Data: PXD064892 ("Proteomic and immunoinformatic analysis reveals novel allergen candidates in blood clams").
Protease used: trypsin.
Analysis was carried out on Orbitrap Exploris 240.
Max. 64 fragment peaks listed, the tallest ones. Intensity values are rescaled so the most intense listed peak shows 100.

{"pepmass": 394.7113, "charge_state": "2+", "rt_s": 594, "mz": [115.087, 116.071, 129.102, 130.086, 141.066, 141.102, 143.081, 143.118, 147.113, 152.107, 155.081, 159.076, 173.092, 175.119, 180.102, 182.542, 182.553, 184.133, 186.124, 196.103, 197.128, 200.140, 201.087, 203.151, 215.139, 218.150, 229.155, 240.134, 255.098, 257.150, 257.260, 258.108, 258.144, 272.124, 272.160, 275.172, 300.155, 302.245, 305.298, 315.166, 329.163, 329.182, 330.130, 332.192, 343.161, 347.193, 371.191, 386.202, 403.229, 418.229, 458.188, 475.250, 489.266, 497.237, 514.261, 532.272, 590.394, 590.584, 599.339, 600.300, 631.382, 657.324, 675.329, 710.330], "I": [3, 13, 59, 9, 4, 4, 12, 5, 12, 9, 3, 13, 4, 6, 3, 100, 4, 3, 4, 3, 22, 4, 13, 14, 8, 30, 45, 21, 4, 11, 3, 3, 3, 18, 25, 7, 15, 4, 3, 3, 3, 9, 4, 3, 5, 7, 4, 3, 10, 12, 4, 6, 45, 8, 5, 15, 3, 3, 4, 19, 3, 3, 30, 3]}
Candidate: LE[Carbamidomethyl]AAEAK [85%]; else [Carbamidomethyl]-LEAAEAK [5%]
The site of the modification is ambiguous.
Molecular formula: C33H57N9O13
Precursor error: +0.6 ppm
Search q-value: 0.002
Observed mass: 787.408 Da
Assignments, assuming the first: [(129.10, "y1-H2O"), (130.09, "y1-NH3"), (147.11, "y1"), (200.14, "y2-H2O"), (218.15, "y2"), (272.12, "int(AAE)"), (272.16, "a2"), (300.16, "b2"), (329.16, "y6-H2O++"), (329.18, "y3-H2O"), (343.16, "int(AAEA)"), (347.19, "y3"), (371.19, "b3"), (418.23, "y4"), (458.19, "int(E[Carbamidomethyl]AAE)"), (489.27, "y5"), (657.32, "y6-H2O"), (675.33, "y6")]